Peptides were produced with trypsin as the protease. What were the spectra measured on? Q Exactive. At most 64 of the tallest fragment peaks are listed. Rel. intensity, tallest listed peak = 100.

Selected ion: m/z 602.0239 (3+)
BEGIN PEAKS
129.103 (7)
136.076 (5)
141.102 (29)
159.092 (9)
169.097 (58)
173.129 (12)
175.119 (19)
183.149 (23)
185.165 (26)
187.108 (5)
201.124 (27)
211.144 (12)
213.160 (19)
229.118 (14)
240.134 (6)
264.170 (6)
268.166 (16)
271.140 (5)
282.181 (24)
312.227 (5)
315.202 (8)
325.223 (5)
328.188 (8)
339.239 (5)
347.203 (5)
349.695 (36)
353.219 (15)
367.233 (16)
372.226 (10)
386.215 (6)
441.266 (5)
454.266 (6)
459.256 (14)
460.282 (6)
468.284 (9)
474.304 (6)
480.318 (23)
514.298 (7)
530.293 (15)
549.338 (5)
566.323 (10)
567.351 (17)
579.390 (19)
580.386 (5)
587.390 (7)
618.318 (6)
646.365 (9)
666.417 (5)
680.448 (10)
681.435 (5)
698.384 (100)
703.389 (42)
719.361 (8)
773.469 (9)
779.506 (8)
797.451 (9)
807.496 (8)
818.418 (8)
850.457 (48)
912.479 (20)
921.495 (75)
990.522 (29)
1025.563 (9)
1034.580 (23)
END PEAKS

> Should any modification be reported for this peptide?
Nope.

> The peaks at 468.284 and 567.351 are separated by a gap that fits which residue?
Here the gap is 99.067, a match for valine (V) with its residue mass of 99.068.

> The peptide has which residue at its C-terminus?
Lysine, K.

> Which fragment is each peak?
129.103 y1-H2O, 173.129 a2, 201.124 b2, 240.134 int(PAA), 268.166 int(PAV), 312.227 int(VVL), 315.202 y3, 328.188 int(VID), 349.695 y8^2, 367.233 int(PAVV), 372.226 y4, 459.256 y5, 468.284 b5, 480.318 int(PAVVL), 530.293 y6, 549.338 b6-H2O, 567.351 b6, 579.390 int(PAVVLV), 698.384 y8, 779.506 b8, 797.451 y9, 912.479 y10, 1025.563 y11

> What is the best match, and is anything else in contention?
{"LSPAVVLVIDVPAASGPAK": 0.99}
Likely also present: APIAFGWLTAR (2+), giving 169.097 b2, 175.119 y1, 282.181 b3, 347.203 y3, 353.219 b4, 646.365 y5, 703.389 y6, 850.457 y7, 921.495 y8, 1034.580 y9